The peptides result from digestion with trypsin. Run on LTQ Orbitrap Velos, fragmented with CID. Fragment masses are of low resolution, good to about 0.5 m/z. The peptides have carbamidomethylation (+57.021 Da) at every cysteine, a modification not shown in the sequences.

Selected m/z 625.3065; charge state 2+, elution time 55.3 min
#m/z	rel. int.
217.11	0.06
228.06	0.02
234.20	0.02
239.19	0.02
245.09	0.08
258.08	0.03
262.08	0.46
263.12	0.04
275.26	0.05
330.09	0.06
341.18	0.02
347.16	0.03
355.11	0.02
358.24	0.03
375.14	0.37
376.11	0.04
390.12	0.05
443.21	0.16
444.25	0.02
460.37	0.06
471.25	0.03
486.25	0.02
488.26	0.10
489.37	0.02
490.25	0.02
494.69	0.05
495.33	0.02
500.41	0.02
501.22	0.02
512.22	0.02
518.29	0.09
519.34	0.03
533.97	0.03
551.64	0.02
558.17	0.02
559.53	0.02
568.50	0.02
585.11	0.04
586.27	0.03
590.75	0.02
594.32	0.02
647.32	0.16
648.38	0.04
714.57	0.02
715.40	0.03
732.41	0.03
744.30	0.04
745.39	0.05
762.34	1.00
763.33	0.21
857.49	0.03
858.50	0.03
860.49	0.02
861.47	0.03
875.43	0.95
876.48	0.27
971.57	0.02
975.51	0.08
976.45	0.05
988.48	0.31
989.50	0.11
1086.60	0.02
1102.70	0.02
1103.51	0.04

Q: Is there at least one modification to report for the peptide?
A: Nope.

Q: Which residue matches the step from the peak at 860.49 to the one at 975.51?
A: Gap of 115.02 observed, consistent with residue mass 115.03 for aspartate (D).

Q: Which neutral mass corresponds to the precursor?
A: (m/z − 1.00728) × 2 = 1248.598 Da.

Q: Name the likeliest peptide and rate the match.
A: FNIIDEQDQK (confident)

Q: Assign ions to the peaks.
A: 762.34 = y6, 875.43 = y7, 262.08 = b2, 375.14 = b3, 988.48 = y8, 876.48 = y7 iso1, 763.33 = y6 iso1, 647.32 = y5, 989.50 = y8 iso1, 488.26 = b4, 518.29 = y4, 245.09 = b2-NH3, 975.51 = b8, 460.37 = a4, 390.12 = y3, 976.45 = b8 iso1, 745.39 = y6-NH3, 275.26 = y2, 1103.51 = b9, 648.38 = y5 iso1, 744.30 = y6-H2O, 376.11 = b3 iso1, 258.08 = y2-NH3, 358.24 = b3-NH3, 471.25 = b4-NH3, 715.40 = b6-NH3, 347.16 = a3, 519.34 = y4 iso1, 857.49 = y7-H2O, 732.41 = b6, 501.22 = y4-NH3, 234.20 = a2, 860.49 = b7, 1102.70 = y9, 489.37 = b4 iso1

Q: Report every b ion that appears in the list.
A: b2, b3, b4, b6, b7, b8 and b9.

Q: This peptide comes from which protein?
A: DNA 3'-5' helicase (pcrA, Q600N7, Mesomycoplasma hyopneumoniae), residues 134 to 143.